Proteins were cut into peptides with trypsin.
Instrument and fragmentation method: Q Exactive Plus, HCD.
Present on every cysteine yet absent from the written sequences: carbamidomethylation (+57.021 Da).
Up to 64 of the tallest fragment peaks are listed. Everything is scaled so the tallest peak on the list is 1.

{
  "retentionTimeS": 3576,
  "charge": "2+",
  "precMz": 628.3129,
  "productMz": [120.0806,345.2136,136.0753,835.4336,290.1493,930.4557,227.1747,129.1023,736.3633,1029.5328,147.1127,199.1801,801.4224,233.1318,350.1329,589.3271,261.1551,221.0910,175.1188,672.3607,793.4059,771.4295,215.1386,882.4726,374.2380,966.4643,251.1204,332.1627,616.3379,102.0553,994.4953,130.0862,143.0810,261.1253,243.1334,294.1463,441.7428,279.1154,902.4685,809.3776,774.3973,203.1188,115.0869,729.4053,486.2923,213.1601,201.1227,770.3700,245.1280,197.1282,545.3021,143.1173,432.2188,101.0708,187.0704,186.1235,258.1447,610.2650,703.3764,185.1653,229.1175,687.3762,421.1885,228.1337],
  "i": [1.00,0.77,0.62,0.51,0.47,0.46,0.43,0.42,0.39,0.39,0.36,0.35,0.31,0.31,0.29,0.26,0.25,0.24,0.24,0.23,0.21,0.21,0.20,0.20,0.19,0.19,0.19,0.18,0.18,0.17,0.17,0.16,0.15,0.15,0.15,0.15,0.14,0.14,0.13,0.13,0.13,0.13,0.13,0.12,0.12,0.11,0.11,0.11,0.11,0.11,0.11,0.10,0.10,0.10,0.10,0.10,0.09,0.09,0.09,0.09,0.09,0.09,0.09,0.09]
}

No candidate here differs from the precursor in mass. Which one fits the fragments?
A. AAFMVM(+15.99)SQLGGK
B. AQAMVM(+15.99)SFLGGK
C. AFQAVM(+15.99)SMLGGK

(A)
Matching b and y ions: 10 for A, 3 for B and 3 for C.

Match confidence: confident, 99%
What each peak is:
m/z 101.0708: Q immonium
m/z 115.0869: a2
m/z 120.0806: F immonium
m/z 129.1023: y1-H2O
m/z 130.0862: y1-NH3
m/z 143.0810: b2
m/z 147.1127: y1
m/z 186.1235: y2-H2O
m/z 228.1337: internal LGG
m/z 261.1551: y3
m/z 290.1493: b3
m/z 374.2380: y4
m/z 421.1885: b4
m/z 589.3271: y6
m/z 672.3607: y7-CH4SO
m/z 736.3633: y7
m/z 771.4295: y8-CH4SO
m/z 835.4336: y8
m/z 902.4685: y9-CH4SO
m/z 966.4643: y9
Probable second peptide in the scan: LLVENAALQER, charge 2, m/z 628.35; its peaks: y1 175.1188, b2 227.1747, y3 432.2188, y4 545.3021, y5 616.3379, y6 687.3762, y7 801.4224, y8 930.4557, y9 1029.5328